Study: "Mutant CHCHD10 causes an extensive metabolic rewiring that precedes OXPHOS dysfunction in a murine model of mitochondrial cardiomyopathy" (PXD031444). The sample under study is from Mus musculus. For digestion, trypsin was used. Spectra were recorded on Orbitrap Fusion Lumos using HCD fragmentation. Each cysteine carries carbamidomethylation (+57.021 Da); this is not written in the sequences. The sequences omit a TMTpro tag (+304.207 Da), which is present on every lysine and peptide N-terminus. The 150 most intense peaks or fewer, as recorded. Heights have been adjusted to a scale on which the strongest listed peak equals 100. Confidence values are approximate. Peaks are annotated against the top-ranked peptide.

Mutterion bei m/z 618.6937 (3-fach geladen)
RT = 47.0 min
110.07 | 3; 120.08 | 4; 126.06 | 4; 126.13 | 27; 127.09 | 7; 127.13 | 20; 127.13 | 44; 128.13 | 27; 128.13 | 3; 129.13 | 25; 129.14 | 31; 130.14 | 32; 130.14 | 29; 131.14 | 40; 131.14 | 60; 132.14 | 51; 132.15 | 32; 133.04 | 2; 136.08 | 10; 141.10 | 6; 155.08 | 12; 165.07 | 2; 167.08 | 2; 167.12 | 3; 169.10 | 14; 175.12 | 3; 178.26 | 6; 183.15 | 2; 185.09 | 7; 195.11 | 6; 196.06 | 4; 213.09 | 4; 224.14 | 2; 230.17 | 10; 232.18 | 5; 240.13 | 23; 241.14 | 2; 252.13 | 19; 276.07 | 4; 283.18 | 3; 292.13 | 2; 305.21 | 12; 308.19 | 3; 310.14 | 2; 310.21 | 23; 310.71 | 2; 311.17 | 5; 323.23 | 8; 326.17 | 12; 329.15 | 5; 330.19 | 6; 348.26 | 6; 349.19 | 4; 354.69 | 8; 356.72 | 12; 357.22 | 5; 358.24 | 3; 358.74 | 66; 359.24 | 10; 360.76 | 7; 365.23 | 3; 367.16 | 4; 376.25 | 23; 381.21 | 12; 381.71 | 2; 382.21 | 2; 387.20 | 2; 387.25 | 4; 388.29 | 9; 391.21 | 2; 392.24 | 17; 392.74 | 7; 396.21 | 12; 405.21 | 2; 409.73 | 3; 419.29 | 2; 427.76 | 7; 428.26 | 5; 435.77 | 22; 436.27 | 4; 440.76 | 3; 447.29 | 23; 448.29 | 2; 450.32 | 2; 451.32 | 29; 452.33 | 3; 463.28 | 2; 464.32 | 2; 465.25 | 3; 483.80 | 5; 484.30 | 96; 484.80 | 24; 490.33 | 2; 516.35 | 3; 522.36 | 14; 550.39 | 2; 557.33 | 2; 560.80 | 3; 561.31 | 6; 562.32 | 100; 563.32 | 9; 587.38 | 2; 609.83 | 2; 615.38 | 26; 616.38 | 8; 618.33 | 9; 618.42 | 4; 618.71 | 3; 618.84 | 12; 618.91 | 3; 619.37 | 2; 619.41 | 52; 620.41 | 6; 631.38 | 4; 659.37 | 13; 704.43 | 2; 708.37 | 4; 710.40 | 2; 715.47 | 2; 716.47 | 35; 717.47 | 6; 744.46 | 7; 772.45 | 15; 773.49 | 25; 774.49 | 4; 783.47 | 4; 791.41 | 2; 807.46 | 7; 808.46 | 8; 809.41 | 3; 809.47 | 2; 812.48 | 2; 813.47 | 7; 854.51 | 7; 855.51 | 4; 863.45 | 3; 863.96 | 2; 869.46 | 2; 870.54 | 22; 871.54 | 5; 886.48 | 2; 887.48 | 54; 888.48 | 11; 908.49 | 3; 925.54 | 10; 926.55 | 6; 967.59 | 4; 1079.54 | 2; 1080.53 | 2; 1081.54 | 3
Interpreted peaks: [(451.32, "y1 +K"), (522.36, "y2 +A"), (310.21, "y3^2 +P"), (716.47, "y4 +P"), (358.74, "y4^2"), (773.49, "y5 +G"), (387.25, "y5^2"), (870.54, "y6 +P"), (435.77, "y6^2"), (967.59, "y7 +P"), (484.30, "y7^2"), (376.25, "b1 +A"), (447.29, "b2 +A"), (562.32, "b3 +D"), (659.37, "b4 +P"), (772.45, "b5 +I"), (887.48, "b6 +D"), (348.26, "a1"), (419.29, "a2"), (631.38, "a4"), (744.46, "a5"), (127.09, "internal PG-28"), (141.10, "internal PA-28"), (155.08, "internal PG"), (167.12, "internal PP-28"), (169.10, "internal PA"), (185.09, "internal DP-28"), (195.11, "internal PP"), (213.09, "internal DP"), (252.13, "internal PPG"), (310.14, "internal DPP"), (326.17, "internal DPI"), (349.19, "internal PPGP"), (367.16, "internal DPPG"), (305.21, "whole tag"), (126.13, "tag reporter"), (127.13, "tag reporter"), (127.13, "tag reporter"), (128.13, "tag reporter"), (128.13, "tag reporter"), (129.13, "tag reporter"), (129.14, "tag reporter"), (130.14, "tag reporter"), (130.14, "tag reporter"), (131.14, "tag reporter"), (131.14, "tag reporter"), (132.14, "tag reporter"), (132.15, "tag reporter"), (310.71, "y3^2 iso1"), (359.24, "y4^2 iso1"), (436.27, "y6^2 iso1"), (448.29, "b2 iso1"), (452.33, "y1 iso1"), (484.80, "y7^2 iso1"), (563.32, "b3 iso1"), (717.47, "y4 iso1"), (774.49, "y5 iso1"), (871.54, "y6 iso1"), (888.48, "b6 iso1")]
Best hit: AADPIDPPGPPAK
Estimated probability: 99%
Modified residues: only the fixed ones
Precursor mass error: +2.6 ppm
Bond coverage: 12 of 12
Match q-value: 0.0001
Taxon: Mus musculus
Neutral mass: 1853.059 Da